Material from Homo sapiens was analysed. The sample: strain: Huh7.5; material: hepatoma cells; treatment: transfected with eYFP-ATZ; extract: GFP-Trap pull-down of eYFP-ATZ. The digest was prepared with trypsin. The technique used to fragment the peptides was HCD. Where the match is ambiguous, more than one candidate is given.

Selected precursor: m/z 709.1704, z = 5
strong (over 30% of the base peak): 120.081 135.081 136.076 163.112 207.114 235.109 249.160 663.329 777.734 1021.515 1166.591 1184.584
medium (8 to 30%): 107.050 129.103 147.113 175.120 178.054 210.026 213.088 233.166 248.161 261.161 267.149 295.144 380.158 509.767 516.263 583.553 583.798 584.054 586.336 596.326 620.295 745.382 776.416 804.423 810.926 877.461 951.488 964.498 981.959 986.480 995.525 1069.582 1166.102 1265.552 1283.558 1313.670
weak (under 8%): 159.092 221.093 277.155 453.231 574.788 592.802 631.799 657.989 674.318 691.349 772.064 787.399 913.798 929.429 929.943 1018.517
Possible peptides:
#1 YLGNATAIFFLPDEGKLQHLEN[+0.9840]ELTHDIITK (prob. 80%)
#2 anything else (prob. 20%)
Peak labels: 120.081 is immonium F, 136.076 is immonium Y, 777.734 is y20³⁺, 249.160 is a2, 1166.591 is y10-H2O, 583.798 is y10-H2O²⁺, 1166.102 is y20²⁺, 995.525 is y17²⁺, 951.488 is b9, 147.113 is y1, 129.103 is y1-H2O, 620.295 is b6, 804.423 is b8, 1069.582 is y9, 1313.670 is y11, 248.161 is y2, 745.382 is y19³⁺, 787.399 is b8-NH3, 674.318 is b7-NH3, 277.155 is b2, 592.802 is y10²⁺, 691.349 is b7